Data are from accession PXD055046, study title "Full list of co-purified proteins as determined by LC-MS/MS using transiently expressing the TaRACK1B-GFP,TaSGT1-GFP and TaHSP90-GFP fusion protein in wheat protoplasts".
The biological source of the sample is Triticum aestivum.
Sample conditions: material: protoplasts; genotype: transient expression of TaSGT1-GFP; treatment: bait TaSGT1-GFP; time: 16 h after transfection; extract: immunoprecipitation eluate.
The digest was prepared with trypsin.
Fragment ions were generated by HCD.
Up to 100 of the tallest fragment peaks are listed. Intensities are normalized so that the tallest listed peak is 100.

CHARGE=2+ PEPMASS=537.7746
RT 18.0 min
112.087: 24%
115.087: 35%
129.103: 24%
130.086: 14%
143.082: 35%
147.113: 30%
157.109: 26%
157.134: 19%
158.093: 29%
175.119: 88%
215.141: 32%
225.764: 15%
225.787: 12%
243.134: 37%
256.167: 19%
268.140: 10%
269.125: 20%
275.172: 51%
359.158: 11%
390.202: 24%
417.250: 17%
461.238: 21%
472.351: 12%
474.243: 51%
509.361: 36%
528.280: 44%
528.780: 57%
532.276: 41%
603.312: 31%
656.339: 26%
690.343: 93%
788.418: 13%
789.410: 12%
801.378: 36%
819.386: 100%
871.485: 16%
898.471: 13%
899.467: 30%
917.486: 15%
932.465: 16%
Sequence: AAIESAAADGAK
Estimated confidence: high, 99%
PTMs: none; Elemental formula: C44H75N13O18; Explained intensity: 53%; Bond coverage: 9 of 11; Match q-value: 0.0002; Order taken from the database: G10-A11
Labelled peaks: a2 115.09, y1-H2O 129.10, y1-NH3 130.09, b2 143.08, y1 147.11, internal-IE-CO 215.14, internal-IE 243.13, b3 256.17, y3 275.17, internal-ESAA 359.16, y4 390.20, y5 461.24, y6 532.28, y7 603.31, y8 690.34, y9-H2O 801.38, y9 819.39, y10 932.47